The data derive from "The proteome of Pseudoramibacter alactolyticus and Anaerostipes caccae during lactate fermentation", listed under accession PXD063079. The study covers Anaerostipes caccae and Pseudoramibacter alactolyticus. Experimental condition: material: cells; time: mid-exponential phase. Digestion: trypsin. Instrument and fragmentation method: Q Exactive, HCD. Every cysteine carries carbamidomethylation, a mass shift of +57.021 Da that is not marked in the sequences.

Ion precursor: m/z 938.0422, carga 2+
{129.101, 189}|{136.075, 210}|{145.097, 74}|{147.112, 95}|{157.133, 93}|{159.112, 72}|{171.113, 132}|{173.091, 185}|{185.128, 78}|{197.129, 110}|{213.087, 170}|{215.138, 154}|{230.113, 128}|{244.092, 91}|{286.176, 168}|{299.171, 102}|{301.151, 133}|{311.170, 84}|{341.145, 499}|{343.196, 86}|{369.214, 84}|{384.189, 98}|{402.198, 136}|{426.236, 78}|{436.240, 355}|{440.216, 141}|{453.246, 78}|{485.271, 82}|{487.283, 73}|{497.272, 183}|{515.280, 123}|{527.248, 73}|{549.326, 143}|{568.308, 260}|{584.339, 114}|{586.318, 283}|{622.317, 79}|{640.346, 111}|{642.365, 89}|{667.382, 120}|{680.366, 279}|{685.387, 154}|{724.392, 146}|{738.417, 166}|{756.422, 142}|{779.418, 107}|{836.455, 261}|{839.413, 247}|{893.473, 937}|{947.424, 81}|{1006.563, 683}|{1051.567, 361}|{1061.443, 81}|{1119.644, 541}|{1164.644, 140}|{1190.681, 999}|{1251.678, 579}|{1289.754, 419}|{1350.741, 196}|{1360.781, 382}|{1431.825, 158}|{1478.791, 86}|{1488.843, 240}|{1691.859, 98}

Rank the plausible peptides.
- TALTGAAVAILGGVMLSTTK	good

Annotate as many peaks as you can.
147.112 y1; 436.240 y4; 549.326 y5; 680.366 y6; 836.455 y8; 893.473 y9; 1006.563 y10; 1119.644 y11; 1190.681 y12; 1289.754 y13; 1360.781 y14; 1431.825 y15; 1488.843 y16; 173.091 b2; 286.176 b3; 515.280 b6; 586.318 b7; 685.387 b8; 756.422 b9; 129.101 y1-H2O; 369.214 b4-H2O; 426.236 b5-H2O; 497.272 b6-H2O; 568.308 b7-H2O; 667.382 b8-H2O; 738.417 b9-H2O; 145.097 a2; 487.283 a6; 157.133 int AL-CO; 171.113 int AV; 185.128 int AL; 197.129 int LT-H2O; 215.138 int LT; 230.113 int TGA; 299.171 int GAAV; 301.151 int TGAA; 343.196 int ALTG

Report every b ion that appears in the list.
b2, b3, b6, b7, b8 and b9.

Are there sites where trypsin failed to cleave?
Missed cleavages: none.

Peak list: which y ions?
y1, y4, y5, y6, y8, y9, y10, y11, y12, y13, y14, y15 and y16.